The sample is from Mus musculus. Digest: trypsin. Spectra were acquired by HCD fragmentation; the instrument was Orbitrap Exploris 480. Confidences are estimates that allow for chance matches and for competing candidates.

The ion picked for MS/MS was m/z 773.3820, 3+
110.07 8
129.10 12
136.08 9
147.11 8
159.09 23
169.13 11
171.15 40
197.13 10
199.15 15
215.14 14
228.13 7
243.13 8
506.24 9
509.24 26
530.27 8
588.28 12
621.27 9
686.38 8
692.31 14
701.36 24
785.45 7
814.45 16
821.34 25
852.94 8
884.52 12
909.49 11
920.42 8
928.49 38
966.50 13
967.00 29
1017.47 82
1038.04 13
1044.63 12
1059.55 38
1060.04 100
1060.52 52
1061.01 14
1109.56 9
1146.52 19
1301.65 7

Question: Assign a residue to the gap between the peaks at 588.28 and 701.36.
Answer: gap=113.08; residue=leucine or isoleucine (L/I); residue mass=113.08

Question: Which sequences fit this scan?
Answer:
#1 SHSYILINMLEPVEADAEMR, 0.99

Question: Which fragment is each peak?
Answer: 110.07 [immonium H] | 136.08 [immonium Y] | 169.13 [PV-28 internal] | 197.13 [PV internal] | 215.14 [LE-28 internal] | 228.13 [IN internal] | 243.13 [LE internal] | 506.24 [y4] | 509.24 [y9^2+] | 530.27 [b9^2+] | 588.28 [b5] | 621.27 [y5] | 692.31 [y6] | 701.36 [b6] | 814.45 [b7] | 821.34 [y7] | 920.42 [y8] | 928.49 [b8] | 1017.47 [y9] | 1059.55 [b9] | 1146.52 [y10] | 1301.65 [b11]